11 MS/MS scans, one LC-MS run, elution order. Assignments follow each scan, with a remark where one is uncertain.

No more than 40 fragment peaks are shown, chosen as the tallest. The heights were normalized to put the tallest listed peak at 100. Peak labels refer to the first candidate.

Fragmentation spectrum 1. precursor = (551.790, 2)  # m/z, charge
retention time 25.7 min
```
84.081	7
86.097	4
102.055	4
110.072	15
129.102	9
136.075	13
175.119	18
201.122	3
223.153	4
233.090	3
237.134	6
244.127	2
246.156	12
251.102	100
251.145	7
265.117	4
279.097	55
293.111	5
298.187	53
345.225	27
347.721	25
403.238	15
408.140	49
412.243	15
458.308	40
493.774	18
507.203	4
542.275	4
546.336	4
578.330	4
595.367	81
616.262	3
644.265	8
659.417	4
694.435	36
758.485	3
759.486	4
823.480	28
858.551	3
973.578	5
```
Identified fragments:
175.119: y1
246.156: y2
345.225: y3
458.308: y4
595.367: y5
298.187: y5 2+
694.435: y6
347.721: y6 2+
823.480: y7
412.243: y7 2+
493.774: y8 2+
279.097: b2
408.140: b3
644.265: b5
403.238: y7-H2O 2+
251.102: a2
237.134: internal-VH
265.117: internal-YE-CO
293.111: internal-YE
86.097: imm(L/I)
102.055: imm(E)
110.072: imm(H)
136.075: imm(Y)
Best match: DYEVHIVAR as its M+1 isotope
Confidence: 0.99
Other contenders: none close
Chemical formula: C49H76N14O15
Share of listed intensity explained: 89%
Species: Psylliodes chrysocephalus

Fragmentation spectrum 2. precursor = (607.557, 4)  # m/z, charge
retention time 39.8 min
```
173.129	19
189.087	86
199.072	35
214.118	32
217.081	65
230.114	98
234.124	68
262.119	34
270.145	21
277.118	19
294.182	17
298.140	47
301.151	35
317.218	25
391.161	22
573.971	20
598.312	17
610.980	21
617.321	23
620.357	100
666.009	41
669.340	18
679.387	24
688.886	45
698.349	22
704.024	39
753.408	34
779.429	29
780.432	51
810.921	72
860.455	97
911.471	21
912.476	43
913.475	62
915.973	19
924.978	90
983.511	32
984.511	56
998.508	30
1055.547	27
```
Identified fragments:
317.218: y3
620.357: y11 2+
688.886: y12 2+
753.408: y13 2+
810.921: y14 2+
860.455: y15 2+
573.971: y15 3+
924.978: y16 2+
998.508: y17 2+
666.009: y17 3+
704.024: y18 3+
217.081: b2
915.973: y16-H2O 2+
199.072: b2-H2O
298.140: b3-H2O
189.087: a2
214.118: internal-VN
230.114: internal-QT
234.124: internal-NF-CO
262.119: internal-NF
277.118: internal-FE
391.161: internal-NFE
Best match: DTVNFEVDEHPRPQTTLEGLK as its M+2 isotope
Confidence: 0.98
Other contenders: none close
Chemical formula: C105H165N29O37
Share of listed intensity explained: 68%
Species: Psylliodes chrysocephalus

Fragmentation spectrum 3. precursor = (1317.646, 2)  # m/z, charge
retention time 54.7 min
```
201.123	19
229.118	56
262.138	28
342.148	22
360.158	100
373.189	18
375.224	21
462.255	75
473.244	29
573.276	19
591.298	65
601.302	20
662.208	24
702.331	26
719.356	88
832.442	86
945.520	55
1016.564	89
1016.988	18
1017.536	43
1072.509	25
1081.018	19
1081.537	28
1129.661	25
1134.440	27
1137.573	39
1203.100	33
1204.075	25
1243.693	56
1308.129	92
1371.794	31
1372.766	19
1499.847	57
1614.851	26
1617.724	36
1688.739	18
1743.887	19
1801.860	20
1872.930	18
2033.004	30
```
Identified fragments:
262.138: y2
375.224: y3
462.255: y4
591.298: y5
719.356: y6
832.442: y7
945.520: y8
1016.564: y9
1129.661: y10
1243.693: y11
1371.794: y12
1499.847: y13
1614.851: y14
1743.887: y15
1872.930: y16
2033.004: y17
1016.988: y17 2+
1081.018: y18 2+
1137.573: y19 2+
1203.100: y20 2+
229.118: b2
360.158: b3
473.244: b4
601.302: b5
1134.440: b9
1617.724: b13
1688.739: b14
1801.860: b15
573.276: y5-H2O
702.331: y6-NH3
1072.509: y18-NH3 2+
342.148: b3-H2O
201.123: a2
1308.129: parent-H2O 2+
373.189: internal-MIQ
Best match: EVMIQC[+57.0215]EEDQKNIALLQESLDK as its M+1 isotope
Confidence: 0.99
Other contenders: none close
Chemical formula: C110H185N29O41S2
Share of listed intensity explained: 91%
Species: Psylliodes chrysocephalus

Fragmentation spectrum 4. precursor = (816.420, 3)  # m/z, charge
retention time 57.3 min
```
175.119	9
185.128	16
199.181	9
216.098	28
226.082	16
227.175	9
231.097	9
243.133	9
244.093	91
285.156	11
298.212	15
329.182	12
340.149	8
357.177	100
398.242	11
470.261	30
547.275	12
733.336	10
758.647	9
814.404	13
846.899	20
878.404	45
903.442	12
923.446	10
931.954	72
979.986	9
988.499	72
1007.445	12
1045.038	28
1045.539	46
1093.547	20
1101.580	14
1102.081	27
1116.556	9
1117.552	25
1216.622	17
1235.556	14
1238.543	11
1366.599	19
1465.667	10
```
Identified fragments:
1238.543: y10
1366.599: y11
1465.667: y12
733.336: y12 2+
846.899: y14 2+
903.442: y15 2+
931.954: y16 2+
988.499: y17 2+
1045.038: y18 2+
1101.580: y19 2+
244.093: b2
357.177: b3
470.261: b4
923.446: y16-NH3 2+
979.986: y17-NH3 2+
226.082: b2-H2O
340.149: b3-NH3
216.098: a2
329.182: a3
199.181: internal-LL-CO
227.175: internal-LL
243.133: internal-EL
285.156: internal-GLN
398.242: internal-LGLN
1045.539: y18 2+ 13C
1102.081: y19 2+ 13C
Best match: NELLLGLNLVQNDEERNNGYK as its M+2 isotope
Confidence: 0.90
Other contenders: none close
Chemical formula: C104H169N31O37
Share of listed intensity explained: 76%
Species: Psylliodes chrysocephalus

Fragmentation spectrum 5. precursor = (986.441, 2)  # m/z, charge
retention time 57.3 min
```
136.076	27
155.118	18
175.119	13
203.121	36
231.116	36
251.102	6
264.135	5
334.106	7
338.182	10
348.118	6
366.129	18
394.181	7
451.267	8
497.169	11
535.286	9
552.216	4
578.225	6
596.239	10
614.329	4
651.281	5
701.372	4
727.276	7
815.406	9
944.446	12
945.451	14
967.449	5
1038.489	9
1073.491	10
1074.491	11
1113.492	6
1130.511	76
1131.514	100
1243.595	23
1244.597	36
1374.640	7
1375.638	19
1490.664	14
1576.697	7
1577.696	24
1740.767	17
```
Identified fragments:
175.119: y1
338.182: y2
451.267: y3
614.329: y4
815.406: y6
944.446: y7
1073.491: y8
1130.511: y9
1243.595: y10
1374.640: y11
1576.697: y13
231.116: b2
394.181: b3
596.239: b5
727.276: b6
1113.492: y9-NH3
578.225: b5-H2O
203.121: a2
251.102: internal-YS
334.106: internal-SDM
348.118: internal-YSD-H2O
366.129: internal-YSD
497.169: internal-MYSD
136.076: imm(Y)
945.451: y7 13C
1074.491: y8 13C
1131.514: y9 13C
1244.597: y10 13C
1375.638: y11 13C
1577.696: y13 13C
Best match: VMYSDMIGEENSYLYR as its M+2 isotope
Confidence: 0.99
Other contenders: none close
Chemical formula: C86H128N20O29S2
Share of listed intensity explained: 86%
Species: Psylliodes chrysocephalus

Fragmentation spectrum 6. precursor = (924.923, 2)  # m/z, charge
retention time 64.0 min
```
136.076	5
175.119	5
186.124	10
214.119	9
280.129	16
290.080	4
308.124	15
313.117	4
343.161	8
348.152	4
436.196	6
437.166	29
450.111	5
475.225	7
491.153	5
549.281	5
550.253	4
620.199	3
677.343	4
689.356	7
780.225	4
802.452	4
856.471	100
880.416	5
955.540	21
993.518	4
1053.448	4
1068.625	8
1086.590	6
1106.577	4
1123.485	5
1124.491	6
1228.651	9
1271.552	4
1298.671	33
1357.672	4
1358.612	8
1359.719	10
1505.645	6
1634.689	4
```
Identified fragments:
175.119: y1
436.196: y3
549.281: y4
856.471: y7
955.540: y8
1068.625: y9
1228.651: y10
491.153: b4
620.199: b5
780.225: b6
313.117: b3-H2O
290.080: internal-C[+57.0215]E
450.111: internal-C[+57.0215]EC[+57.0215]
Best match: DSQC[+57.0215]EC[+57.0215]IVPPLLTC[+57.0215]R as its M+1 isotope
Confidence: 0.99
Other contenders: none close
Chemical formula: C75H126N22O26S3
Share of listed intensity explained: 44%
Species: Psylliodes chrysocephalus

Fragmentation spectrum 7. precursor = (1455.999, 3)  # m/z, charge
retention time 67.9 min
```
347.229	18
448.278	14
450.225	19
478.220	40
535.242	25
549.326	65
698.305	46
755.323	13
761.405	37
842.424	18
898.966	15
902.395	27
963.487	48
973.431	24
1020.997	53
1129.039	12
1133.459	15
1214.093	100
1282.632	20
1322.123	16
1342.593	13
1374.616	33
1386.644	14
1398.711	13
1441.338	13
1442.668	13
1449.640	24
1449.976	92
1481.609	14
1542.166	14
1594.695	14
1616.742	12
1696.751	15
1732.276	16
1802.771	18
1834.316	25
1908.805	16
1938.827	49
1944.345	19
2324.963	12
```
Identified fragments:
347.229: y3
448.278: y4
549.326: y5
761.405: y7
1282.632: y11
842.424: y15 2+
898.966: y16 2+
963.487: y17 2+
1020.997: y18 2+
1129.039: y20 2+
1214.093: y22 2+
1322.123: y24 2+
1616.742: y30 2+
1732.276: y32 2+
1834.316: y34 2+
478.220: b4
535.242: b5
698.305: b6
755.323: b7
902.395: b8
973.431: b9
1133.459: b10
1481.609: b14
1594.695: b15
1938.827: b18
2324.963: b22
1542.166: b29 2+
1802.771: b33 2+
1908.805: b35 2+
450.225: a4
1449.640: parent-H2O 3+
1449.976: parent-NH3 3+
Best match: WGPHGYGFAC[+57.0215]GSGFLQTDGLTDDEISASRPFYNPDTTSIK as its M+1 isotope
Confidence: 0.90
Other contenders: none close
Chemical formula: C194H278N50O64S
Share of listed intensity explained: 88%
Species: Psylliodes chrysocephalus

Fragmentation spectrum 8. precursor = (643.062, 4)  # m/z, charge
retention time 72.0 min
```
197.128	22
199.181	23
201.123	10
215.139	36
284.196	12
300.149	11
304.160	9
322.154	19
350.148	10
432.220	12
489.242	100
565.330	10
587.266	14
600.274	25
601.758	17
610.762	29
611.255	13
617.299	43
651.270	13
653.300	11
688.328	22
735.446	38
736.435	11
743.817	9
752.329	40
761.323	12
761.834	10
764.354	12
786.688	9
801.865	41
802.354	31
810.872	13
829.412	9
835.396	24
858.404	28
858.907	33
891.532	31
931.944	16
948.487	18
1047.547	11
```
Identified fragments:
304.160: y2
432.220: y3
489.242: y4
617.299: y5
688.328: y6
835.396: y7
948.487: y8
1047.547: y9
829.412: y14 2+
761.323: b13 2+
810.872: b14 2+
600.274: y5-NH3
300.149: y5-H2O 2+
651.270: b6-H2O
764.354: b7-H2O
752.329: b13-H2O 2+
801.865: b14-H2O 2+
802.354: b14-NH3 2+
858.404: b15-H2O 2+
858.907: b15-NH3 2+
931.944: b16-H2O 2+
215.139: a2
201.123: internal-LS
Best match: ELSDHSIENDIMHVIFAQGQER as its M+1 isotope
Confidence: 0.90
Other contenders: none close
Chemical formula: C109H170N32O38S
Share of listed intensity explained: 66%
Species: Psylliodes chrysocephalus

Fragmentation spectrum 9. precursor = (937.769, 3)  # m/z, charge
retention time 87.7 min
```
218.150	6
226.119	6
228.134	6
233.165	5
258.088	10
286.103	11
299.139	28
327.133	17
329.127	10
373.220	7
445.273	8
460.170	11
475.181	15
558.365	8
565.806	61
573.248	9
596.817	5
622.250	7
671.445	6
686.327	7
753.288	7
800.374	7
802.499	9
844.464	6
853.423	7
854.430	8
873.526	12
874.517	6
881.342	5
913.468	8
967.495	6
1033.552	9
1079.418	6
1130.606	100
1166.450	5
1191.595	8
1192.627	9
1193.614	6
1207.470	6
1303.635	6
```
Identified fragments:
218.150: y2
445.273: y4
558.365: y5
671.445: y6
873.526: y8
1033.552: y9
1130.606: y10
565.806: y10 2+
327.133: b2
1079.418: b8
1207.470: b10
299.139: a2
228.134: internal-LN
258.088: internal-PC[+57.0215]
329.127: internal-PC[+57.0215]A
460.170: internal-PC[+57.0215]AM
475.181: internal-PDFD
573.248: internal-PC[+57.0215]AMI
622.250: internal-PDFDF
753.288: internal-PDFDFM
Best match: YYPDFDFMGATDSAVPC[+57.0215]AMILNLAK as its M+1 isotope
Confidence: 0.90
Other contenders: none close
Chemical formula: C127H188N28O38S3
Share of listed intensity explained: 71%
Species: Psylliodes chrysocephalus

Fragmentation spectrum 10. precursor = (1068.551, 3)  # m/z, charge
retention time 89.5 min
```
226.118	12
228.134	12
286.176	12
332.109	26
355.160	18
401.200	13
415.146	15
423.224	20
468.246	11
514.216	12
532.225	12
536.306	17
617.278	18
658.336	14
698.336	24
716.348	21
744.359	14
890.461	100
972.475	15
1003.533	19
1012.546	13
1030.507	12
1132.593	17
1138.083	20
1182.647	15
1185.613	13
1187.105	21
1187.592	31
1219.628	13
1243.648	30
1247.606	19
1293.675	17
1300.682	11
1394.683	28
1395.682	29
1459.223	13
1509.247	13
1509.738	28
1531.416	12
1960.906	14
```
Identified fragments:
423.224: y3
536.306: y4
890.461: y7
1003.533: y8
1132.593: y9
1247.606: y10
1394.683: y11
1960.906: y16
1030.507: y17 2+
1187.105: y20 2+
1243.648: y21 2+
1509.247: y26 2+
286.176: b3
401.200: b4
617.278: b6
716.348: b7
698.336: b7-H2O
226.118: internal-PQ
228.134: internal-QV
332.109: internal-TDD
355.160: internal-PQE
468.246: internal-ELPQ
744.359: internal-PQELFE
1395.682: y11 13C
1509.738: y26 2+ 13C
Best match: AITDDTVIVTIVHDSQVFDELPQELFEK as its M+2 isotope
Confidence: 0.99
Other contenders: none close
Chemical formula: C144H225N33O49
Share of listed intensity explained: 71%
Species: Psylliodes chrysocephalus

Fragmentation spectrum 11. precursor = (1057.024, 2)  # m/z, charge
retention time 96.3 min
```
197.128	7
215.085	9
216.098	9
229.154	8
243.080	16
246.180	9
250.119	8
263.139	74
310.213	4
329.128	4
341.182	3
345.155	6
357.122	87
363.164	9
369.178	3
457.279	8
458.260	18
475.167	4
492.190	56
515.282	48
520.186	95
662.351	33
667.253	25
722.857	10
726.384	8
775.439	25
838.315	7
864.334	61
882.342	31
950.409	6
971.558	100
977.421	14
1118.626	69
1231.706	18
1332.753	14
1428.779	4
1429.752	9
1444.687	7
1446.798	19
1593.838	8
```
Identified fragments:
246.180: y2
458.260: y4
515.282: y5
662.351: y6
775.439: y7
971.558: y9
1118.626: y10
1231.706: y11
1332.753: y12
1446.798: y13
243.080: b2
357.122: b3
520.186: b4
667.253: b5
882.342: b7
229.154: y2-NH3
1428.779: y13-H2O
864.334: b7-H2O
977.421: b8-H2O
215.085: a2
329.128: a3
492.190: a4
197.128: internal-PV
216.098: internal-NT
310.213: internal-PVL
345.155: internal-FNT-H2O
363.164: internal-FNT
369.178: internal-GPDV
457.279: internal-LFPV
Best match: C[+39.9949]VNYFNTLFPVLFGPDVK
Confidence: 0.75
Other contenders: none close

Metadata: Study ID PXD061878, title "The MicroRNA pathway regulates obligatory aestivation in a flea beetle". The sample derives from Psylliodes chrysocephalus. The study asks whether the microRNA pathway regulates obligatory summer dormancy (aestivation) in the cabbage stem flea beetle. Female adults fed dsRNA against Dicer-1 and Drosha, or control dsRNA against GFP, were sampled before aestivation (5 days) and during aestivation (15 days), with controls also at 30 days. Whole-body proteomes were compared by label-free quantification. Recorded for this sample: material: whole body, adult females (pool of 4). Protease: trypsin. The fragmentation method was HCD, and the measurements were made on Q Exactive.